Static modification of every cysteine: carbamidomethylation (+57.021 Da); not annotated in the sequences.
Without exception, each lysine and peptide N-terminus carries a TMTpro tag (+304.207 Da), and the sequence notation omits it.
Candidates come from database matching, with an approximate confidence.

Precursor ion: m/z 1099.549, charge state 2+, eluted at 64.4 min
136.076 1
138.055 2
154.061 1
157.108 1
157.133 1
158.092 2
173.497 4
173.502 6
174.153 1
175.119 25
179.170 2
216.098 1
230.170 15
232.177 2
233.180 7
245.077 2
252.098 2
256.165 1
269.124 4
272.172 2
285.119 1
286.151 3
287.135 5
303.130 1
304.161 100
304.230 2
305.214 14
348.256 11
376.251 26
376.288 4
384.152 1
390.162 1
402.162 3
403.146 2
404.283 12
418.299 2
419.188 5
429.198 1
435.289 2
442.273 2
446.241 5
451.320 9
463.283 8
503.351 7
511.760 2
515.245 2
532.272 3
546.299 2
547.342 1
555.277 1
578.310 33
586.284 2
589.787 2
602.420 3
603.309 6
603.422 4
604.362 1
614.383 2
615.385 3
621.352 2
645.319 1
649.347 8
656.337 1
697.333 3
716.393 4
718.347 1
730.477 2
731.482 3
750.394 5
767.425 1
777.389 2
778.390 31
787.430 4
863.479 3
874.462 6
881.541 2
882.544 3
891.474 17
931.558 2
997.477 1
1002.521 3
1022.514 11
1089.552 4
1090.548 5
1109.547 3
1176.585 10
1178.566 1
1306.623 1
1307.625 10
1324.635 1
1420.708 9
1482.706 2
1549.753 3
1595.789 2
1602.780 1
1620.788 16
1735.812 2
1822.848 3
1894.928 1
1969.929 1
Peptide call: ASDAEIMSSQSALALDER
ID confidence: 99%
Modifications: only the fixed ones; Calculated monoisotopic mass: 2197.0857 Da; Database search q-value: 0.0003; From protein: Microtubule-associated protein 1B (Map1b, P15205); Precursor neutral mass: 2197.083 Da; Stretches of unproven order: none
Ions assigned: 175.12 -> y1 +R, 304.16 -> y2 +E, 419.19 -> y3 +D, 532.27 -> y4 +L, 603.31 -> y5 +A, 716.39 -> y6 +L, 787.43 -> y7 +A, 874.46 -> y8 +S, 1002.52 -> y9 +Q, 1089.55 -> y10 +S, 1176.59 -> y11 +S, 1307.63 -> y12 +M, 1420.71 -> y13 +I, 1549.75 -> y14 +E, 1620.79 -> y15 +A, 1735.81 -> y16 +D, 1822.85 -> y17 +S, 376.25 -> b1 +A, 463.28 -> b2 +S, 578.31 -> b3 +D, 649.35 -> b4 +A, 778.39 -> b5 +E, 891.47 -> b6 +I, 1022.51 -> b7 +M, 1109.55 -> b8 +S, 1324.64 -> b10 +SQ, 1482.71 -> b12 +SA, 1595.79 -> b13 +L, 1894.93 -> b16 +ALD, 157.11 -> y1-H2O, 158.09 -> y1-NH3, 286.15 -> y2-H2O, 287.14 -> y2-NH3, 402.16 -> y3-NH3, 515.25 -> y4-NH3, 586.28 -> y5-NH3, 1602.78 -> y15-H2O, 1178.57 -> b9-H2O, 1306.62 -> b10-H2O, 348.26 -> a1, 435.29 -> a2, 621.35 -> a4, 750.39 -> a5, 863.48 -> a6, 1090.55 -> prec-H2O++, 216.10 -> int SQ, 245.08 -> int DE, 256.17 -> int ALA, 285.12 -> int SSQ-H2O, 303.13 -> int SSQ, 390.16 -> int SSQS, 403.15 -> int SDAE, 429.20 -> int DAEI, 305.21 -> whole tag

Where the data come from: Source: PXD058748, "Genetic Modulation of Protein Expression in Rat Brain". The sample analysed here came from Rattus norvegicus. The sample: material: whole brain. The digest was prepared with trypsin. Recorded with HCD fragmentation (instrument: Orbitrap Fusion).